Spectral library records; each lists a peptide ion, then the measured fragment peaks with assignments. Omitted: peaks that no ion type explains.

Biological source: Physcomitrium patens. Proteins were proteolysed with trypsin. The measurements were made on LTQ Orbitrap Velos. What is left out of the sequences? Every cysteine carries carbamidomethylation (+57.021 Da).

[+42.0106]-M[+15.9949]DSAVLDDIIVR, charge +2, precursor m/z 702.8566
175.119 ... 479 = y1
190.053 ... 565 = b1
305.078 ... 329 = b2
374.101 ... 965 = b3-H2O
387.270 ... 351 = y3
392.113 ... 336 = b3
445.138 ... 1466 = b4-H2O
463.149 ... 903 = b4
500.355 ... 972 = y4
562.216 ... 762 = b5
615.379 ... 1425 = y5
730.408 ... 2529 = y6
843.493 ... 10000 = y7
942.561 ... 6494 = y8
1013.599 ... 4326 = y9
1018.435 ... 1642 = b9
1100.624 ... 3003 = y10
1131.532 ... 1707 = b10
1215.656 ... 6362 = y11
ID confidence: 99%

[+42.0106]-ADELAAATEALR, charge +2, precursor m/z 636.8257
175.118 ... 132 = y1
229.081 ... 556 = b2
245.076 ... 951 = int(DE)
330.129 ... 194 = a3
340.115 ... 115 = b3-H2O
358.124 ... 2959 = b3
359.239 ... 321 = y3
443.209 ... 203 = a4
453.194 ... 104 = b4-H2O
471.207 ... 1697 = b4
488.281 ... 421 = y4
542.244 ... 1255 = b5
571.323 ... 162 = y5-H2O
589.327 ... 1537 = y5
613.278 ... 431 = b6
642.355 ... 259 = y6-H2O
660.366 ... 3250 = y6
684.318 ... 345 = b7
713.387 ... 405 = y7-H2O
731.401 ... 6602 = y7
784.431 ... 612 = y8-H2O
802.439 ... 10000 = y8
915.523 ... 3110 = y9
985.435 ... 461 = b10
1044.564 ... 320 = y10
ID confidence: 99%